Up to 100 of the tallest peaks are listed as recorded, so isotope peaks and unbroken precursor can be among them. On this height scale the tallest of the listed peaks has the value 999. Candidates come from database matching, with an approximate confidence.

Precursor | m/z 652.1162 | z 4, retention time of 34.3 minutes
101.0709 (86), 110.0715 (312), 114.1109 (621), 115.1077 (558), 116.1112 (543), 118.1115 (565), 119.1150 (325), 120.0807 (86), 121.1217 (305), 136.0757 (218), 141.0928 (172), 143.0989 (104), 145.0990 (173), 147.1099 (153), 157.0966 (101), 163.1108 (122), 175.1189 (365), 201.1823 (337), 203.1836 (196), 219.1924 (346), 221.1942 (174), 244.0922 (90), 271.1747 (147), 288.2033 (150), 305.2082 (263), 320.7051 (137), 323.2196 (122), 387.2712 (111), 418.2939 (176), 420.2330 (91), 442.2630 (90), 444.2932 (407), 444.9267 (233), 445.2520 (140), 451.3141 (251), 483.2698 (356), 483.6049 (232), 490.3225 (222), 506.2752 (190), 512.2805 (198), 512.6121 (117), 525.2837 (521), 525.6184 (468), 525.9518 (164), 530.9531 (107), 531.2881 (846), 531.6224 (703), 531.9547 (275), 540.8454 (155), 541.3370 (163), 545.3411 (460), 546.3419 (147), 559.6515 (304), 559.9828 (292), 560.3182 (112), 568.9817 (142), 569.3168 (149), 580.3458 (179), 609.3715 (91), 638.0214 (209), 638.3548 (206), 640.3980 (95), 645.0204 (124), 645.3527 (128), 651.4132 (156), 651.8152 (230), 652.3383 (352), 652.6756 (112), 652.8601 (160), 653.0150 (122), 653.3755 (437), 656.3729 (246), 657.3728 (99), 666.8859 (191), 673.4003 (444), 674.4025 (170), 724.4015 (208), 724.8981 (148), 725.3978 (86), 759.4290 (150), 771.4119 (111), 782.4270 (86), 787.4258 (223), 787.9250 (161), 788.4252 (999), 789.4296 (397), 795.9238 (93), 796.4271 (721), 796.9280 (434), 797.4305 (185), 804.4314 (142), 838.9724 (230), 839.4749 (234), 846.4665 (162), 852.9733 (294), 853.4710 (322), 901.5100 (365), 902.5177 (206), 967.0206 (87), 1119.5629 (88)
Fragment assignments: y1 175.1189, y2 288.2033, y3 387.2712, y4 444.2932, y5 545.3411, y6 673.4003, y7 788.4252, y8 901.5100, b1 418.2939, b3++ 490.3225, b4++ 540.8454, b5++ 609.3715, b6++ 666.8859, b6+++ 444.9267, b7++ 724.4015, b7+++ 483.2698, b8+++ 512.2805, b9++ 796.4271, b9+++ 531.2881, b10++ 852.9733, b10+++ 568.9817, b12++ 967.0206, b12+++ 645.0204, y2-NH3 271.1747, y6-NH3 656.3729, y7-NH3 771.4119, b9-H2O++ 787.4258, int(GV) 157.0966, int(DQ) 244.0922, imm(Q) 101.0709, imm(H) 110.0715, tag reporter 114.1109, tag reporter 115.1077, tag reporter 116.1112, tag reporter 118.1115, tag reporter 119.1150, tag reporter 121.1217, b7+++ 13C 483.6049, b8+++ 13C 512.6121, b9+++ 13C 531.6224, b9+++ 13C2 531.9547, y5 13C 546.3419, b10+++ 13C 569.3168, b12+++ 13C 645.3527, y6-NH3 13C 657.3728, y6 13C 674.4025, b7++ 13C 724.8981, b7++ 13C2 725.3978, b9-H2O++ 13C 787.9250, y7 13C 789.4296, b9++ 13C 796.9280, b9++ 13C2 797.4305, b10++ 13C 853.4710, y8 13C 902.5177
Best candidate: [+304.2054]-IK[+304.2054]ETHDDSGLIDQTGVIR 0.99
Formula: C98[13C]14H189N31[15N]2O37; Monoisotopic mass: 2604.4333 Da; Mass error: +0.9 ppm; Share of listed intensity explained: 63%; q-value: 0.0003; Neutral mass: 2604.436 Da; Residues whose order the peaks leave open: K2-E3

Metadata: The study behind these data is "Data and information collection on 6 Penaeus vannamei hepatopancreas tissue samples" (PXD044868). The sample is from Penaeus vannamei. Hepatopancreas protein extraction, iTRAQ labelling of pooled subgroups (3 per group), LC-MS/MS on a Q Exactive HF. Recorded for this sample: material: hepatopancreas; treatment: white spot syndrome virus infection; time: 12 h post infection. The proteins were cleaved with trypsin. Acquisition instrument: Q Exactive HF.